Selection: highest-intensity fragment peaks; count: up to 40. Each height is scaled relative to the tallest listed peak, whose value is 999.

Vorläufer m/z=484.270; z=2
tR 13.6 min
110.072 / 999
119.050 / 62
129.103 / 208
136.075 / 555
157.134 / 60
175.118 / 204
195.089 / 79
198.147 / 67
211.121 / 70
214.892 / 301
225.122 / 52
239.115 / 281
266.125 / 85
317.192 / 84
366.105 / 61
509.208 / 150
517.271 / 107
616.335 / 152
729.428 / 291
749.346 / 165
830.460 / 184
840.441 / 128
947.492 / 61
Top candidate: HTIVAEAAR
Reliability: 99%
Alternative assignments: none in contention
Modifications: none
Matched intensity: 54%
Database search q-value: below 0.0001
Neutral mass: 966.525 Da
Stretches of unproven order: A5-E6
Annotation:
  110.072 imm(H)
  729.428 y7
  239.115 b2
  175.118 y1
  830.460 y8
  616.335 y6
  517.271 y5
  317.192 y3
  211.121 a2

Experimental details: This sample is of Mycobacterium tuberculosis origin. Sample details: material: cells; medium: Middlebrook 7H9 with OADC; extract: whole-cell lysate, in-gel trypsin digest. Proteolysis: trypsin. Mass spectrometer: Q Exactive.